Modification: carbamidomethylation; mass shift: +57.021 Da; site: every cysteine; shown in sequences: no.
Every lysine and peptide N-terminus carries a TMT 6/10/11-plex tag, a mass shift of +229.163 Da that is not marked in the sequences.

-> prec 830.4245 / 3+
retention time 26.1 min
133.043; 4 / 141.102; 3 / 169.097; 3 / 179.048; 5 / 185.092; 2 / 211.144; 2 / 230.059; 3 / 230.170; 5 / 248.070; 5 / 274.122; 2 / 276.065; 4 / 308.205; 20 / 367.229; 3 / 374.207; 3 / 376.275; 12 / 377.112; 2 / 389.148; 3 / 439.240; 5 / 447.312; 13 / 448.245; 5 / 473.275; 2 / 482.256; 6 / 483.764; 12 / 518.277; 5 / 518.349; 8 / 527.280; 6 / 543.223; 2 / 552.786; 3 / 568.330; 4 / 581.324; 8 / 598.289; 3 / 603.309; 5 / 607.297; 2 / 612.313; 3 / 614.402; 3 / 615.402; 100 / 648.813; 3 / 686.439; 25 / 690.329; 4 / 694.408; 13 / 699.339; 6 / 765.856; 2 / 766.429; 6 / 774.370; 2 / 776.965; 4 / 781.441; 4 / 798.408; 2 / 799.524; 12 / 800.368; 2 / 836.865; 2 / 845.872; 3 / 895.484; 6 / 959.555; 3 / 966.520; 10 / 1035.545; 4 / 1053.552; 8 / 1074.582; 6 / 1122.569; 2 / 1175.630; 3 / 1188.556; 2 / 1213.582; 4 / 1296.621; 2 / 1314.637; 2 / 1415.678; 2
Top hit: HDVISNASCTTN[Deamidated]CLAPAAK
Chance of being right: 0.99
PTMs: deamidation on N12 | Monoisotopic mass: 2488.2456 Da | Precursor error: +2.4 ppm | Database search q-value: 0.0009 | Protein match: Glyceraldehyde-3-phosphate dehydrogenase (gap, A0A6P1ZHM0) | Neutral mass: 2488.252 Da | Order not shown by the fragments: none
Peak identities:
133.043; 4 = imm. C(cam) / 141.102; 3 = AP-CO internal / 169.097; 3 = AP internal / 179.048; 5 = none / 185.092; 2 = none / 211.144; 2 = none / 230.059; 3 = SC-H2O internal / 230.170; 5 = cleaved tag / 248.070; 5 = SC internal / 274.122; 2 = CL internal / 276.065; 4 = N[Deamidated]C internal / 308.205; 20 = y4 2+ / 367.229; 3 = b1 / 374.207; 3 = none / 376.275; 12 = y1 / 377.112; 2 = TN[Deamidated]C internal / 389.148; 3 = N[Deamidated]CL internal / 439.240; 5 = b6-H2O 2+ / 447.312; 13 = y2 / 448.245; 5 = b6 2+ / 473.275; 2 = none / 482.256; 6 = b2 / 483.764; 12 = b7 2+ / 518.277; 5 = b8-H2O 2+ / 518.349; 8 = y3 / 527.280; 6 = b8 2+ / 543.223; 2 = none / 552.786; 3 = none / 568.330; 4 = none / 581.324; 8 = b3 / 598.289; 3 = b9-H2O 2+ / 603.309; 5 = none / 607.297; 2 = b9 2+ / 612.313; 3 = none / 614.402; 3 = none / 615.402; 100 = y4 / 648.813; 3 = b10-H2O 2+ / 686.439; 25 = y5 / 690.329; 4 = none / 694.408; 13 = b4 / 699.339; 6 = b11-H2O 2+ / 765.856; 2 = b12 2+ / 766.429; 6 = none / 774.370; 2 = none / 776.965; 4 = none / 781.441; 4 = b5 / 798.408; 2 = none / 799.524; 12 = y6 / 800.368; 2 = none / 836.865; 2 = b13-H2O 2+ / 845.872; 3 = b13 2+ / 895.484; 6 = b6 / 959.555; 3 = y7 / 966.520; 10 = b7 / 1035.545; 4 = b8-H2O / 1053.552; 8 = b8 / 1074.582; 6 = y8 / 1122.569; 2 = none / 1175.630; 3 = y9 / 1188.556; 2 = none / 1213.582; 4 = b9 / 1296.621; 2 = b10-H2O / 1314.637; 2 = b10 / 1415.678; 2 = b11

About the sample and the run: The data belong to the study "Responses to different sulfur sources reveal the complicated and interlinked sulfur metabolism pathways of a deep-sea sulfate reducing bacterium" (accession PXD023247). The specimen is from Oceanidesulfovibrio marinus. Digested with trypsin. Instrument used: Q Exactive Plus. Fragmentation used: HCD.